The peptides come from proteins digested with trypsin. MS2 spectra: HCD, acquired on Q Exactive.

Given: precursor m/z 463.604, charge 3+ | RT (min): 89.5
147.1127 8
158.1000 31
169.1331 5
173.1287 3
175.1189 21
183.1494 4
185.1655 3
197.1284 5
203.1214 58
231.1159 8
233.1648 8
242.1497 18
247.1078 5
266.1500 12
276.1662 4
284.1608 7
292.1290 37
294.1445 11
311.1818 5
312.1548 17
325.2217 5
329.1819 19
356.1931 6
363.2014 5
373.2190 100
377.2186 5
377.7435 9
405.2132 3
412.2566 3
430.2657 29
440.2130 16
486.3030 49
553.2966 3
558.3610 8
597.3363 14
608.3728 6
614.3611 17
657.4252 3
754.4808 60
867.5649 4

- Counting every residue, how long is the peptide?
  Residue count: 13.

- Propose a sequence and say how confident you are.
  {"MVSGFIPVKPSVK": 0.99}

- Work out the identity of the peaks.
  147.1127  y1
203.1214  a2
231.1159  b2
266.1500  int PSV-H2O
284.1608  int PSV
292.1290  int SGF
325.2217  int PVK
377.7435  y7++
405.2132  int SGFI
412.2566  y4-H2O
430.2657  y4
558.3610  y5
608.3728  int PVKPSV
657.4252  y6
754.4808  y7
867.5649  y8